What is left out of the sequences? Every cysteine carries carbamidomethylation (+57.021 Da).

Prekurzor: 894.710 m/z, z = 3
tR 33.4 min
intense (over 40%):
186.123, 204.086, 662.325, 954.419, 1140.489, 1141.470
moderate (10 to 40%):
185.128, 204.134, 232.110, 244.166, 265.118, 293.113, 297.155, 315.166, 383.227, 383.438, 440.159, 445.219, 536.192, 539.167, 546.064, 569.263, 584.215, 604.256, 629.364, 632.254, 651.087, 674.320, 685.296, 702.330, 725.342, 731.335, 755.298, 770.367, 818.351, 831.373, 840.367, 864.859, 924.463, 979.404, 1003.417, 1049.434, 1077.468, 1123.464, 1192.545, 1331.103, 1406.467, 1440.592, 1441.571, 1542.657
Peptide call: GKEQCVEM(+15.99)YTDGQWNDRNCLY (secure)
Molecular formula: C111H164N32O40S3
Monoisotopic mass: 2681.0945 Da
Explained intensity: 47%
Stretches of unproven order: G1-K2, Q4-V6, M8-Y9, D11-Q13, R17-Y21
Explained peaks: 186.123 = b2, 265.118 = internal-YT, 297.155 = b3-H2O, 315.166 = b3, 685.296 = b6-NH3, 702.330 = b6, 725.342 = y5, 831.373 = b7, 840.367 = y6, 864.859 = b14²⁺, 954.419 = y7, 979.404 = b16²⁺, 1077.468 = b9-CH4SO, 1123.464 = b9-H2O, 1140.489 = y8, 1141.470 = b9, 1440.592 = y11

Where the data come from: The sample analysed here came from Homo sapiens. Experimental condition: material: lung tissue; clinical group: adjacent non-tumor lung; method: label-free LC-MS/MS, Q Exactive, basic reversed-phase fractionation; fraction: bRPLC fraction 11. Fragmented by HCD.